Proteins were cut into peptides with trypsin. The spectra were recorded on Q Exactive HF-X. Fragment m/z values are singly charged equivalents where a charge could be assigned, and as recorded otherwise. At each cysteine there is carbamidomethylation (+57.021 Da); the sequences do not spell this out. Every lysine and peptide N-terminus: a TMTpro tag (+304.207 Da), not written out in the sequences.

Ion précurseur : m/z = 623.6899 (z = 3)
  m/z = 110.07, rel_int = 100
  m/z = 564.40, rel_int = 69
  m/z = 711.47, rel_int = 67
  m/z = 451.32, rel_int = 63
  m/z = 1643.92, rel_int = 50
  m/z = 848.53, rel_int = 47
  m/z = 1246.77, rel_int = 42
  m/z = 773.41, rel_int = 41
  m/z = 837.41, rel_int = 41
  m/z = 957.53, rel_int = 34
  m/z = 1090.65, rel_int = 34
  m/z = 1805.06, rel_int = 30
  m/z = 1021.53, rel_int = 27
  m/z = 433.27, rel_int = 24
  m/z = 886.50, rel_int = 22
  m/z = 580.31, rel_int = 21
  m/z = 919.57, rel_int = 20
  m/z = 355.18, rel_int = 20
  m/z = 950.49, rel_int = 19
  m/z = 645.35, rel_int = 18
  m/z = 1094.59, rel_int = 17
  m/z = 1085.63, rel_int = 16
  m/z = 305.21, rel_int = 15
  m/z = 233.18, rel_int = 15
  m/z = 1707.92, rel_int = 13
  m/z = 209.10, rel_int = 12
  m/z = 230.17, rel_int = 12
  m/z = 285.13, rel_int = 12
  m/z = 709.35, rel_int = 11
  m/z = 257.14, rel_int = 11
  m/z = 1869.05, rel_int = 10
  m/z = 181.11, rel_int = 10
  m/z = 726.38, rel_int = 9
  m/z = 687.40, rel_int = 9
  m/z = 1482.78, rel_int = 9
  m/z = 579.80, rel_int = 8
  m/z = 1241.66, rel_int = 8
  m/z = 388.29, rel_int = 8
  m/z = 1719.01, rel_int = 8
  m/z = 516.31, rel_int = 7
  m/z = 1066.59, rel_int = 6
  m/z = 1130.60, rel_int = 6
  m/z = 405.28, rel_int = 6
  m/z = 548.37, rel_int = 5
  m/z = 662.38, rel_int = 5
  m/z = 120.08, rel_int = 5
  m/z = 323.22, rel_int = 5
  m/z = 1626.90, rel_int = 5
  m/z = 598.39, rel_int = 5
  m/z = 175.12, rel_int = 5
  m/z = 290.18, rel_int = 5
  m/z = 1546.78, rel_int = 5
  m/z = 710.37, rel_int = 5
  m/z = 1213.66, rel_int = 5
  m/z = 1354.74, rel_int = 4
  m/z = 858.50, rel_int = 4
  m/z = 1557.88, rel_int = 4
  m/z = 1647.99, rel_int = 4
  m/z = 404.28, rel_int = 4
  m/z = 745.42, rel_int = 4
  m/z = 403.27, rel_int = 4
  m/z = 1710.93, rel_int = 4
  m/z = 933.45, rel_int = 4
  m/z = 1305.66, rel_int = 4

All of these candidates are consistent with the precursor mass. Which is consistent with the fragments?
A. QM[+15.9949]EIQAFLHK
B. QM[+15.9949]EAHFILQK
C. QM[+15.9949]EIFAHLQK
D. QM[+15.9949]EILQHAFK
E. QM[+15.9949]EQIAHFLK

E fits best. The counts of b and y ions that match are 8 for A, 4 for B, 4 for C, 5 for D and 13 for E.

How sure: 0.99
Peak identities:
ion	m/z
y1	451.32
y2	564.40
y3	711.47
y4	848.53
y5	919.57
b1	433.27
b2	580.31
b3	709.35
b4	837.41
b5	950.49
b6	1021.53
b7^2	579.80
b8	1305.66
b2-CH4SO	516.31
b3-CH4SO	645.35
b4-CH4SO	773.41
b5-CH4SO	886.50
b6-CH4SO	957.53
b7-CH4SO	1094.59
b8-CH4SO	1241.66
b9-CH4SO	1354.74
a1	405.28
precursor	1869.05
internal AH-CO	181.11
internal AH	209.10
internal HF-CO	257.14
internal HF	285.13
immonium H	110.07
immonium F	120.08
whole tag	305.21